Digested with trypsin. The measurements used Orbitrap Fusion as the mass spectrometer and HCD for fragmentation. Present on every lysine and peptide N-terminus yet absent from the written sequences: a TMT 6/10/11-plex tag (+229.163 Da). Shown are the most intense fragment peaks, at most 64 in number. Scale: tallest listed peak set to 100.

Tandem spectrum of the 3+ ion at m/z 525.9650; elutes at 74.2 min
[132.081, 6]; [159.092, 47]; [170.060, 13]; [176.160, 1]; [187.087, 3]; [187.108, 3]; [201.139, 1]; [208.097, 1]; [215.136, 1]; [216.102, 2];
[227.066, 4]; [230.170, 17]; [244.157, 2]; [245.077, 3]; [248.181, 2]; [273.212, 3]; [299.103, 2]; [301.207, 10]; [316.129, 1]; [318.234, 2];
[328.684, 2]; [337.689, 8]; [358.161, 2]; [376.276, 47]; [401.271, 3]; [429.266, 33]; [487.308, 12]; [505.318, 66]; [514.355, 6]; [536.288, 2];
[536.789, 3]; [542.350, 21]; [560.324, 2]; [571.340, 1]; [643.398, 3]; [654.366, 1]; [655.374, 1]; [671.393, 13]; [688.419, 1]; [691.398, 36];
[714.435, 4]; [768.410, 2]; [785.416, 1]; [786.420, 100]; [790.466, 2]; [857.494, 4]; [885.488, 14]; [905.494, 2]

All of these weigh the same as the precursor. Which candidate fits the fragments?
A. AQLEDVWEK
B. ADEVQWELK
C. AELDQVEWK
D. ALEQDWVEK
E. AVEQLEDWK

A fits best.

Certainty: 99%
Assigned peaks: 159.09 = immonium W | 227.07 = internal-ED-H2O | 230.17 = whole tag | 244.16 = y2-H2O(2+) | 245.08 = internal-ED | 273.21 = a1 | 301.21 = b1 | 316.13 = internal-WE | 337.69 = y3-NH3(2+) | 358.16 = internal-LED | 376.28 = y1 | 401.27 = a2 | 429.27 = b2 | 487.31 = y2-H2O | 505.32 = y2 | 514.36 = a3 | 542.35 = b3 | 643.40 = a4 | 654.37 = b4-NH3 | 671.39 = b4 | 691.40 = y3 | 768.41 = b5-H2O | 786.42 = b5 | 790.47 = y4 | 857.49 = a6 | 885.49 = b6 | 905.49 = y5